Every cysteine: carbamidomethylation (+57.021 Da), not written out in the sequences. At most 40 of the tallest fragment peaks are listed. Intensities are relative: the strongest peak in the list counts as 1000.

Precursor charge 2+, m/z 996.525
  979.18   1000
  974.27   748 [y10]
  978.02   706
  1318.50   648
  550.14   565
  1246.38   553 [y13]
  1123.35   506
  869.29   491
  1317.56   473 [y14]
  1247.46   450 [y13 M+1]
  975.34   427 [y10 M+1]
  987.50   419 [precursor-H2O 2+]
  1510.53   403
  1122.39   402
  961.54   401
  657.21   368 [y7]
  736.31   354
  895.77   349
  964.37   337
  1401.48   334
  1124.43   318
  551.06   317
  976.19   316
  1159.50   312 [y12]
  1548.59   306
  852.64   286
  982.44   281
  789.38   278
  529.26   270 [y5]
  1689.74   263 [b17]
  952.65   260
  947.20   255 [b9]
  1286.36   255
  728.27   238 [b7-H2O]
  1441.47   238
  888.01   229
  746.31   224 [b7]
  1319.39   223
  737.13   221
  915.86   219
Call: TPVYTIASNAGMEGALIVGK
Estimated confidence: 0.90
Monoisotopic mass: 1991.0398 Da
Bonds covered: 8 of 19

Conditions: The peptides result from digestion with trypsin. Tandem mass spectra were obtained by CID. Low-resolution MS/MS; allow 0.5 m/z on fragment masses.